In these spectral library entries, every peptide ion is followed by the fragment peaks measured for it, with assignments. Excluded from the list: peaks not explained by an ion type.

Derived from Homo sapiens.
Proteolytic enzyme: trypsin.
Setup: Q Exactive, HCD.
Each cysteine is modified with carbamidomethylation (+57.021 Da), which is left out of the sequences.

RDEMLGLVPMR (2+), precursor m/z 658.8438
112.087 19 imm R-NH3
157.108 13 y1-H2O
175.119 100 y1
201.105 12 int. PM-CO
229.100 20 int. PM
255.109 9 b2-NH3
272.135 21 b2
289.133 12 y2-NH3
386.185 70 y3-NH3
401.177 16 b3
403.212 27 y3
650.328 75 p-NH3++
672.382 17 y6
702.322 16 b6
785.468 16 y7
787.413 14 a7
798.376 11 b7-NH3
815.407 27 b7
886.477 45 a8
914.474 40 b8
916.508 18 y8
1045.547 19 y9
1160.573 19 y10
Probability: 99%

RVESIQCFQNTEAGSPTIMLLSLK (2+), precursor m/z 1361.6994
129.102 42 y1-H2O
130.086 19 y1-NH3
147.112 47 y1
171.113 19 int. PT-CO
181.097 32 int. PT-H2O
199.107 25 int. PT
201.123 15 int. SI
245.131 23 int. IM
260.196 37 y2
294.181 27 int. PTI-H2O
312.190 20 int. PTI
347.227 100 y3
385.215 26 b3
443.231 22 int. PTIM
460.312 55 y4
556.311 18 int. PTIML
573.393 32 y5
585.332 29 b5
704.435 55 y6
713.395 48 b6
845.875 22 b15-NH3++
854.383 27 b15++
873.416 15 b7
944.436 26 b17-H2O++
1000.969 24 b18-H2O++
1015.609 24 y9
1020.482 24 b8
1148.544 32 b9
1262.579 21 b10
1353.186 35 p-NH3++
1363.656 28 b11
1492.680 34 b12
1563.717 24 b13
1707.771 54 b15
Probability: 99%

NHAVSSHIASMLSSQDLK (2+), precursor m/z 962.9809
110.072 26 imm H
129.102 53 y1-H2O
130.086 18 y1-NH3
147.112 27 y1
235.082 43 b2-NH3
252.108 100 b2
258.144 7 int. AVS
260.195 28 y2
306.116 22 b3-NH3
323.146 76 b3
375.223 15 y3
405.184 11 b4-NH3
418.155 7 int. SSQD
422.212 30 b4
559.259 7 b11-H2O++
590.306 7 y5
677.343 16 y6
733.339 7 b7
846.412 16 b8
1008.486 18 y9
1079.526 19 y10
1503.709 18 y14
Probability: 99%

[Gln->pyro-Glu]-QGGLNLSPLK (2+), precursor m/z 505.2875
101.071 8 imm Q
129.102 33 y1-H2O
130.086 25 y1-NH3
143.117 48 int. GL-CO
147.112 61 y1
157.097 9 int. SP-CO
169.060 16 b2
171.112 13 int. GL
173.128 7 int. LS-CO
183.148 25 int. PL-CO
185.091 12 int. SP
200.139 9 int. LN-CO
201.123 10 int. LS
211.143 16 int. PL
228.134 21 int. LN
260.196 22 y2
280.166 7 int. LSP-H2O
285.154 9 int. GLN
298.175 9 int. LSP
311.170 56 a4
339.165 22 b4
339.238 7 y3-H2O
357.248 100 y3
426.270 7 y4-H2O
444.280 67 y4
453.207 20 b5
557.364 25 y5
566.291 22 b6
654.379 26 y6-NH3
671.406 46 y6
Probability: 99%